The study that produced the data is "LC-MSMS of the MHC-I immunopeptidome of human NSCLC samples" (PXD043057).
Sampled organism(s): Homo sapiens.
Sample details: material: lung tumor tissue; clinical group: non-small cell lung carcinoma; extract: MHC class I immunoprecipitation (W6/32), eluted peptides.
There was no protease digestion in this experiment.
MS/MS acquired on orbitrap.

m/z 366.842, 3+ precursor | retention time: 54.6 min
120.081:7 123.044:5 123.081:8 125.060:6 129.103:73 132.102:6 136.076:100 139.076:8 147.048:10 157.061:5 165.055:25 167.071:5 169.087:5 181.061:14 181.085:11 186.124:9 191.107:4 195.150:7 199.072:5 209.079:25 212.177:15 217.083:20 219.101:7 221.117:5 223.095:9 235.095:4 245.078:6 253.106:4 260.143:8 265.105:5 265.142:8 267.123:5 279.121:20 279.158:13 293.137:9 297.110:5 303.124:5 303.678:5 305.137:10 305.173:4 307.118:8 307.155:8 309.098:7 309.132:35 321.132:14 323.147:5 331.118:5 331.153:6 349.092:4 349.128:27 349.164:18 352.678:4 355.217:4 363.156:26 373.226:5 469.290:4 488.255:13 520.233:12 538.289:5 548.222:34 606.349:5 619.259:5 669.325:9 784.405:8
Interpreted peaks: 136.076 imm Y | 217.083 a2 | 245.078 b2 | 297.110 y2 | 538.289 y4 | 669.325 y5 | 784.405 b7-18
Call: DEGKMKLDY
How sure: 98%
Modified residues: none | Explained intensity: 20% | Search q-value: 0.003 | Taxon: Homo sapiens | Observed mass: 1097.504 Da | Residues whose order the peaks leave open: D1-E2, G3-K4, K6-L7, D8-Y9